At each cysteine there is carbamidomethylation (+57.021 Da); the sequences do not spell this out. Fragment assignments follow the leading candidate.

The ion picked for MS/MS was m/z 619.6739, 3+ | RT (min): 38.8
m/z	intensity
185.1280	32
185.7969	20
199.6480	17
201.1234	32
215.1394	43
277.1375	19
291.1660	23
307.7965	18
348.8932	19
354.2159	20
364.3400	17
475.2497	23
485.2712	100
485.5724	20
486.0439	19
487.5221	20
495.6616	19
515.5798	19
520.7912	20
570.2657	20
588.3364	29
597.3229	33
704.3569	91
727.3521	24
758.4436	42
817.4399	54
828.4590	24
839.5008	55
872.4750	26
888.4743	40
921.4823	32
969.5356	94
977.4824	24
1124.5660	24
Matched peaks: 475.2497 y5, 588.3364 y6, 758.4436 y8, 872.4750 y9, 969.5356 y10, 485.2712 y10^2, 520.7912 y11^2, 704.3569 b8, 817.4399 b9, 888.4743 b10, 185.1280 internal LA, 201.1234 internal SL
Top hit: KSSGSGSLLAPNGLLAAADK, 90%
PTMs: none
Molecular formula: C79H137N23O28
Calculated monoisotopic mass: 1856.0003 Da
Precursor mass error: -0.3 ppm
Share of listed intensity explained: 52%
Cleavages seen: 7 of 19
Protein's organism: Chaetomium thermophilum
Neutral mass: 1856.000 Da

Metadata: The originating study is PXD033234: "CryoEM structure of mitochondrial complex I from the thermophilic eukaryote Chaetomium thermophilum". Origin (species): Thermochaetoides thermophila. Purified complex I reduced with TCEP, alkylated with IAA, digested on S-Trap, C18 desalted; nanoLC on 50 cm C18 column, 45 min gradient, Orbitrap Fusion Lumos data-dependent HCD. Recorded for this sample: material: purified mitochondrial complex I. Digestion enzyme: trypsin. Run on Orbitrap Fusion Lumos, fragmented with HCD.